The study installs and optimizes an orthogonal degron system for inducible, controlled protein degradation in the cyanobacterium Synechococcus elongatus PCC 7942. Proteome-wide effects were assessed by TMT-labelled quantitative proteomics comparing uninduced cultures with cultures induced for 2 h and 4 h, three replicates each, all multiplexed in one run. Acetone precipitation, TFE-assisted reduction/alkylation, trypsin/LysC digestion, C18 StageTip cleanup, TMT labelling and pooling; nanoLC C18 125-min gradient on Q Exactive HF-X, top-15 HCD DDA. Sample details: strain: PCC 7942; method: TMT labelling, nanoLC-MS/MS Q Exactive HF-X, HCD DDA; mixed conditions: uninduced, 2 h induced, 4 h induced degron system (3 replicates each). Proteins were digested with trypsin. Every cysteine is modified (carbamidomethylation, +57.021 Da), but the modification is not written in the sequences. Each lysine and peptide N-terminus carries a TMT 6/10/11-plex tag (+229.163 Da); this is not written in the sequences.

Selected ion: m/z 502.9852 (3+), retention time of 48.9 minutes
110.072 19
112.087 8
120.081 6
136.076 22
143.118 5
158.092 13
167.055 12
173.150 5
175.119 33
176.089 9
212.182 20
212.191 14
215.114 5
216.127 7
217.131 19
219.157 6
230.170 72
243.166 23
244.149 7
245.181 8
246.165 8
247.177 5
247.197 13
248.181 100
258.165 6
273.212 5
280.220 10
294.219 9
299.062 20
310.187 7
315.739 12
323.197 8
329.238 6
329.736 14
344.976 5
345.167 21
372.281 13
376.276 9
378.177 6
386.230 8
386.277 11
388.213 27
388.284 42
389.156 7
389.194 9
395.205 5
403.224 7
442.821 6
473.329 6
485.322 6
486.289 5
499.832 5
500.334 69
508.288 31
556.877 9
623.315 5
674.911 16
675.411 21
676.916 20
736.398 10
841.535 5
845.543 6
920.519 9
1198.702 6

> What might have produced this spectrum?
KAILDIYGR
Confidence: 99%

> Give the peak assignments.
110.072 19 n/a
112.087 8 immonium R-NH3
120.081 6 n/a
136.076 22 immonium Y
143.118 5 n/a
158.092 13 y1-NH3
167.055 12 n/a
173.150 5 n/a
175.119 33 y1
176.089 9 n/a
212.182 20 n/a
212.191 14 n/a
215.114 5 y2-NH3
216.127 7 n/a
217.131 19 n/a
219.157 6 n/a
230.170 72 intact tag
243.166 23 n/a
244.149 7 n/a
245.181 8 n/a
246.165 8 n/a
247.177 5 n/a
247.197 13 n/a
248.181 100 n/a
258.165 6 n/a
273.212 5 n/a
280.220 10 n/a
294.219 9 b1++
299.062 20 n/a
310.187 7 n/a
315.739 12 n/a
323.197 8 n/a
329.238 6 n/a
329.736 14 b2++
344.976 5 n/a
345.167 21 n/a
372.281 13 n/a
376.276 9 n/a
378.177 6 y3-NH3
386.230 8 n/a
386.277 11 b3++
388.213 27 n/a
388.284 42 n/a
389.156 7 n/a
389.194 9 n/a
395.205 5 y3
403.224 7 n/a
442.821 6 b4++
473.329 6 n/a
485.322 6 n/a
486.289 5 n/a
499.832 5 n/a
500.334 69 b5++
508.288 31 y4
556.877 9 b6++
623.315 5 y5
674.911 16 n/a
675.411 21 n/a
676.916 20 n/a
736.398 10 y6
841.535 5 n/a
845.543 6 n/a
920.519 9 y8
1198.702 6 n/a

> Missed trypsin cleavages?
Yes; the enzyme missed 1, after K1.

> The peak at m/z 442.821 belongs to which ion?
m/z 442.821, ion b4++, the first 4 residues (KAIL), charge 2+.

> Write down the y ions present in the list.
y1, y3, y4, y5, y6 and y8.

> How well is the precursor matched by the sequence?
The expected m/z is 502.9851, making the error +0.2 ppm.